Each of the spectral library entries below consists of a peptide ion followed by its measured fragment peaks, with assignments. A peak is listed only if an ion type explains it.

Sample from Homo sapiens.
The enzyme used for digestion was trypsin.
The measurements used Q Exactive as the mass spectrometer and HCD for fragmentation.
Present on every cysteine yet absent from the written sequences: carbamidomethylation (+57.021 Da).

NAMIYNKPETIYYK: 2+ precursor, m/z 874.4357
1431.755;4 [y11]
1318.662;12 [y10]
1155.598;5 [y9]
1041.551;5 [y8]
913.462;20 [y7]
473.239;9 [y3]
430.210;8 [b4]
328.150;12 [internal PET]
317.127;37 [b3]
310.176;13 [y2]
310.138;7 [internal PET-H2O]
300.100;5 [b3-NH3]
289.132;6 [a3]
278.113;4 [internal YN]
243.144;5 [internal NK]
227.101;9 [internal PE]
215.138;4 [internal TI]
209.090;4 [internal PE-H2O]
186.087;34 [b2]
158.092;34 [a2]
147.112;29 [y1]
136.075;50 [imm Y]
130.086;19 [y1-NH3]
129.102;100 [y1-H2O]
Estimated confidence: secure, 99%